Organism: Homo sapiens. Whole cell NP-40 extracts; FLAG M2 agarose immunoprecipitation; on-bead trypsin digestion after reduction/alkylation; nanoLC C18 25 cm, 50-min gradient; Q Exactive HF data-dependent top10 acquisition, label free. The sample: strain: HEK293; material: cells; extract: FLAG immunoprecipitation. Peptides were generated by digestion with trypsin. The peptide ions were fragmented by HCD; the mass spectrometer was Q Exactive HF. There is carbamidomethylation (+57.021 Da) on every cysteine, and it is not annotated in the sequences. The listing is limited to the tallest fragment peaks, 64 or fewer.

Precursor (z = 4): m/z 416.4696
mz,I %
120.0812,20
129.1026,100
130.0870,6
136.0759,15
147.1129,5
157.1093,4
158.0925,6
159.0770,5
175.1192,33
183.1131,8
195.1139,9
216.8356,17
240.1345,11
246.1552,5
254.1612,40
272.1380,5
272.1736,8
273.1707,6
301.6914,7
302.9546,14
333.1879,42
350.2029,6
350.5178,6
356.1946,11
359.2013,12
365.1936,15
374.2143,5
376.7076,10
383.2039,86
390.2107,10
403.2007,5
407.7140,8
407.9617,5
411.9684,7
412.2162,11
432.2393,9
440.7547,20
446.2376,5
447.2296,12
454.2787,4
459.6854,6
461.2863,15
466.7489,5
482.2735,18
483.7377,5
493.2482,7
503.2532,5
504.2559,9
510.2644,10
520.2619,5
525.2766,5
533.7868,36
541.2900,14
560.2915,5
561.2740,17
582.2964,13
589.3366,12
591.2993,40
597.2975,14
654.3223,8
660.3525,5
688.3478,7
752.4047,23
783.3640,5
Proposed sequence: RPEVDGEKYQKGTR - high
PTMs: none
Backbone bonds with an ion: 11 of 13
Measured neutral mass: 1661.849 Da
Fragment matches: 136.0759 -> Y immonium | 157.1093 -> y1-H2O+ | 158.0925 -> y1-NH3+ | 159.0770 -> int. GT | 175.1192 -> y1+ | 254.1612 -> b2+ | 333.1879 -> y3+ | 356.1946 -> y9+++ | 365.1936 -> b3-H2O+ | 376.7076 -> y6++ | 383.2039 -> b3+ | 411.9684 -> precursor-H2O++++ | 412.2162 -> precursor-NH3++++ | 432.2393 -> y7-NH3++ | 440.7547 -> y7++ | 447.2296 -> b8-H2O++ | 454.2787 -> a4+ | 461.2863 -> y4+ | 482.2735 -> b4+ | 525.2766 -> y9-NH3++ | 533.7868 -> y9++ | 582.2964 -> y10-H2O++ | 589.3366 -> y5+ | 591.2993 -> y10++ | 597.2975 -> b5+ | 654.3223 -> b6+ | 752.4047 -> y6+ | 783.3640 -> b7+